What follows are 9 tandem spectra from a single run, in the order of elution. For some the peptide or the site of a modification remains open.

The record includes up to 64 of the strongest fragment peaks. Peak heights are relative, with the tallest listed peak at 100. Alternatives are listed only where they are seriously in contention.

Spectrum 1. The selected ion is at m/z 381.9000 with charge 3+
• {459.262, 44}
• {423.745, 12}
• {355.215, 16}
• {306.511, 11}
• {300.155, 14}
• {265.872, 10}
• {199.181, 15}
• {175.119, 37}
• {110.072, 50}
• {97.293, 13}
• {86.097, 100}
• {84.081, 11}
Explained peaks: 175.12 y1, 355.22 y6++, 423.75 y7++, 459.26 y8++, 306.51 y8+++, 199.18 a2, 86.10 immonium L/I, 110.07 immonium H
Best hit: LLAHHGALRR
Reliability: fairly high, 90%
Share of listed intensity explained: 85% | Source protein: Adenylosuccinate synthetase (purA, B8H3C9) | Order taken from the database: H5-R9

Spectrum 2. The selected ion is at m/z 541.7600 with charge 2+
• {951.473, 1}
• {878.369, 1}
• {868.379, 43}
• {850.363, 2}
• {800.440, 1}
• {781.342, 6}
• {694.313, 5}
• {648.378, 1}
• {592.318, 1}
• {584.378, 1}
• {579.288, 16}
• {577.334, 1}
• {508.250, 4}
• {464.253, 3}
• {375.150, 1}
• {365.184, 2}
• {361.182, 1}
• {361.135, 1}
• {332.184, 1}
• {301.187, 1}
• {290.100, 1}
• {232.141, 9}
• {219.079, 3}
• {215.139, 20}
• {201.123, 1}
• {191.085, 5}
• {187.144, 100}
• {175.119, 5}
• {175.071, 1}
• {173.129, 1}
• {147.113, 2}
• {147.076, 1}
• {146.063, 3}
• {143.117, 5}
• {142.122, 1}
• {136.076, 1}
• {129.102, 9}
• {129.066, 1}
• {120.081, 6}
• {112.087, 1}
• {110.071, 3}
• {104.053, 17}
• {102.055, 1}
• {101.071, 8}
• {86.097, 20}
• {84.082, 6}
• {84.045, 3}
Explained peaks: 175.12 y1, 232.14 y2, 361.18 y3, 508.25 y4, 579.29 y5, 694.31 y6, 781.34 y7, 868.38 y8, 215.14 b2, 850.36 y8-H2O, 187.14 a2, 147.08 int(SS-CO), 173.13 int(LS-CO), 175.07 int(SS), 201.12 int(LS), 290.10 int(SSD), 361.14 int(SSDA), 84.05 immonium E-H2O, 86.10 immonium L/I, 102.06 immonium E, 112.09 immonium R-NH3, 120.08 immonium F
Best hit: TLSSDAFEGR
Reliability: high, 99%
Share of listed intensity explained: 76% | Source protein: M28-family zinc peptidase (CCNA_03205, A0A0H3CE84) | Order taken from the database: T1-L2
Likely co-fragmented peptide: MSDTALVM[+15.9949]AK/2 at m/z 541.76, with 147.11 y1, 219.08 b2, 365.18 y3, 464.25 y4, 577.33 y5, 648.38 y6

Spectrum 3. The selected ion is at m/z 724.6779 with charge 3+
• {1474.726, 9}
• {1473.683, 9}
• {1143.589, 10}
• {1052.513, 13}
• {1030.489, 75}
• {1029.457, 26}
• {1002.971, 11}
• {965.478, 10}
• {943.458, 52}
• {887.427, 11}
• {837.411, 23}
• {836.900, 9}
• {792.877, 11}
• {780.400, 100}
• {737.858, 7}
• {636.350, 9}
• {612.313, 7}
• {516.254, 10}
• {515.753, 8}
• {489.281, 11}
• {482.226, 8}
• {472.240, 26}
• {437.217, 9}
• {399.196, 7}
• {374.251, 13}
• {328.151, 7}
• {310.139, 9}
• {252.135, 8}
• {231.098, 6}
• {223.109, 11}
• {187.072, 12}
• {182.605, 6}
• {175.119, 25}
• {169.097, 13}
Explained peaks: 175.12 y1, 374.25 y3, 489.28 y4, 636.35 y5, 780.40 y7, 943.46 y8, 472.24 y8++, 1030.49 y9, 515.75 y9++, 1143.59 y10, 1473.68 y14, 836.90 y16++, 887.43 y17++, 169.10 b2, 1029.46 b11, 792.88 y15-NH3++, 252.14 b3-H2O, 482.23 b5-H2O, 187.07 int(GE), 231.10 int(TE), 310.14 int(PTE-H2O), 328.15 int(PTE), 516.25 y9++ isotope
Best hit: APTETAQGSGELSYGSFDAKR
Reliability: high, 99%
Share of listed intensity explained: 81% | Source protein: TonB-dependent receptor (CCNA_01585, A0A0H3C7T0) | Order taken from the database: A1-P2, T3-E4, A6-Q7, G8-E11, G15-S16, A19-K20

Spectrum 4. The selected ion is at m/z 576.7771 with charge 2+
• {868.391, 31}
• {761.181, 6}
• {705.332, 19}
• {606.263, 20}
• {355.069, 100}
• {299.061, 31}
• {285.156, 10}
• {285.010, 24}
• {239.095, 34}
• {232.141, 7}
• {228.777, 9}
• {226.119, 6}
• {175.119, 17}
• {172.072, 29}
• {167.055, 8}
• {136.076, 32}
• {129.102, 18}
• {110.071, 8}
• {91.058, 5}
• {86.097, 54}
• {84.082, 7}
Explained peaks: 175.12 y1, 232.14 y2, 606.26 y5, 705.33 y6, 868.39 y7, 172.07 b2, 285.16 b3, 86.10 immonium L/I, 136.08 immonium Y
Best hit: NGLYVNMEGR
Reliability: high, 99%
Share of listed intensity explained: 46% | Source protein: NADH-quinone oxidoreductase (nuoG, A0A0H3C8S6) | Order taken from the database: N1-G2, N6-E8

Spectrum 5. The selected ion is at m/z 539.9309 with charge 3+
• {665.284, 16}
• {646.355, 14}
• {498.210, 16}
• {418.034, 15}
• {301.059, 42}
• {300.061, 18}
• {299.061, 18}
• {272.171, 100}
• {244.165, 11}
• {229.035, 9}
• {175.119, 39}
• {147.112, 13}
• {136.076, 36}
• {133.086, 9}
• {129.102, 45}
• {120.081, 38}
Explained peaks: 175.12 y1, 498.21 y3, 646.36 b6, 120.08 immonium F, 136.08 immonium Y
Best hit: FGKDVVIDM[+15.9949]VC[+57.0215]YR
Reliability: fairly high, 90%
Share of listed intensity explained: 33% | Source protein: 2-oxoglutarate dehydrogenase E1 component (sucA, A0A0H3C4B5) | Order taken from the database: F1-V6, I7-V10, C11-Y12

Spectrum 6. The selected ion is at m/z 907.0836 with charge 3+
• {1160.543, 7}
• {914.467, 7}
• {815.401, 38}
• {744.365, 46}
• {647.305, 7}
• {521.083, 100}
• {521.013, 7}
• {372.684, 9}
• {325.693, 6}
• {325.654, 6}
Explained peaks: 647.31 y7, 744.37 y8, 372.68 y8++, 815.40 y9, 914.47 y10, 1160.54 y12
Best hit: IYGEVVGYAANSDGYDMVAPSGEGAAR
Reliability: low, 60%

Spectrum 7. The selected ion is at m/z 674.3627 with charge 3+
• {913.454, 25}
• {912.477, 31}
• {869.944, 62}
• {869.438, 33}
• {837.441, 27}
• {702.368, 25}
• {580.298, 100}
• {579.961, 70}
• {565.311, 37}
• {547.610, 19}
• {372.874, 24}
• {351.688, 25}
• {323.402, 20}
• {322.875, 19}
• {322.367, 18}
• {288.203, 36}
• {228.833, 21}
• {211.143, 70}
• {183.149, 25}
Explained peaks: 565.31 y5, 702.37 y6, 351.69 y6++, 869.44 y15++, 579.96 y15+++, 837.44 y15-CH4SO++, 580.30 y15+++ isotope, 869.94 y15++ isotope
Best hit: LGIPLLM[+15.9949]HDEALHGYVAR
Reliability: low, 60%

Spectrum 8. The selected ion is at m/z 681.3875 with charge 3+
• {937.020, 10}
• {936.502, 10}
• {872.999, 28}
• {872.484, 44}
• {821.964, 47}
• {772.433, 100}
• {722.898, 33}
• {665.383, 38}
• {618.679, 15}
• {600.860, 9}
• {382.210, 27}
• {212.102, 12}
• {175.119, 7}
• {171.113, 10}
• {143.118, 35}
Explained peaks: 175.12 y1, 600.86 y11++, 665.38 y12++, 722.90 y13++, 772.43 y14++, 821.96 y15++, 872.48 y16++, 171.11 b2, 382.21 b4-H2O, 143.12 a2
Best hit: AVQTVVDEGLAYPVLVGRR
Reliability: fairly high, 90%
Share of listed intensity explained: 82% | Source protein: NADP-dependent malic enzyme (CCNA_02704, A0A0H3CCV7) | Order taken from the database: A1-V2, G9-R18

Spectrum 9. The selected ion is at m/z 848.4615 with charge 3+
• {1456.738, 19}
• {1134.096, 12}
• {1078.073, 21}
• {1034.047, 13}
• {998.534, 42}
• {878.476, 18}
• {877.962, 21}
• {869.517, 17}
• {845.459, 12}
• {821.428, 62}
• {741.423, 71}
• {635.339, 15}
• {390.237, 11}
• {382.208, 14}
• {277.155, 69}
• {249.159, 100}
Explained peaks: 741.42 y7, 869.52 y8, 635.34 y12++, 821.43 y16++, 877.96 y17++, 998.53 y20++, 1034.05 y21++, 1134.10 y23++, 277.16 b2, 390.24 b3, 249.16 a2
Best hit: YLLSAGAILSVADGDEVKPGEVIAR
Reliability: fairly high, 90%
Share of listed intensity explained: 84% | Source protein: DNA-directed RNA polymerase subunit beta' (rpoC, Q9AAU1) | Order taken from the database: Y1-L2, G6-I8, S10-D13, G14-V17, P19-R25

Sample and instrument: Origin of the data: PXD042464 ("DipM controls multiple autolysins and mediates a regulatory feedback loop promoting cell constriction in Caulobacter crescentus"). Material from Caulobacter vibrioides was analysed. The sample: strain: NA1000 derivative; material: cells; extract: anti-FLAG co-immunoprecipitation after formaldehyde crosslinking. Enzyme used for proteolysis: trypsin. The measurements used Q Exactive Plus as the mass spectrometer and HCD for fragmentation.